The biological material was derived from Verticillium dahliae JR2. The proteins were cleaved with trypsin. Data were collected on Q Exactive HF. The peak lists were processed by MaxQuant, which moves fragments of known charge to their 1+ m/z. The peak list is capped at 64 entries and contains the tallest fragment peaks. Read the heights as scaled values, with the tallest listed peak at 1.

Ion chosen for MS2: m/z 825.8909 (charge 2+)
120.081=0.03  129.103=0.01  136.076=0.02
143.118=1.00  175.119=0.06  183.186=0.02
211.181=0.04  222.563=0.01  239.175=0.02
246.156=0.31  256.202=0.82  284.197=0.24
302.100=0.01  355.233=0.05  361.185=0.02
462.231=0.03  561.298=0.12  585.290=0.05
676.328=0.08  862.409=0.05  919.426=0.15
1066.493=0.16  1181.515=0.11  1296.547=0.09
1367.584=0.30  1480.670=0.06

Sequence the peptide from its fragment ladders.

With m/z 825.8909 and charge 2+, the precursor has a neutral mass of 1649.767 Da.

For the y series, read from the C-terminus and start from water plus a proton (19.018):
y1 175.119: +156.101 = R
y2 246.156: +71.037 = A
y3 361.185: +115.029 = D
y4 462.231: +101.046 = T
y5 561.298: +99.067 = V
y6 676.328: +115.030 = D
y7 862.409: +186.081 = W
y8 919.426: +57.017 = G
y9 1066.493: +147.067 = F
y10 1181.515: +115.022 = D
y11 1296.547: +115.032 = D
y12 1367.584: +71.037 = A
y13 1480.670: +113.086 = L/I
From the end of the y ladder to the whole peptide (MH+): 170.10 = L/I with the terminal +57.02

b ions read from the N-terminal end; the starting point is a proton (1.007):
b ion 284.197: +283.190 = a gap that this step does not resolve
b ion 355.233: +71.036 = A
b ion 585.290: +230.057 = a mass that would fit D + D

The sequence assigned to this spectrum is (cam)-ILADDFGWDVTDAR, and its computed mass is 1649.769 Da. These steps cannot tell L from I.

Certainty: 85%
Annotation:
m/z 175.119: y1+
m/z 246.156: y2+
m/z 361.185: y3+
m/z 462.231: y4+
m/z 561.298: y5+
m/z 676.328: y6+
m/z 862.409: y7+
m/z 919.426: y8+
m/z 1066.493: y9+
m/z 1181.515: y10+
m/z 1296.547: y11+
m/z 1367.584: y12+
m/z 1480.670: y13+
m/z 284.197: b2+
m/z 355.233: b3+
m/z 585.290: b5+
m/z 143.118: a1+
m/z 256.202: a2+
m/z 302.100: internal-ADD
m/z 120.081: imm. F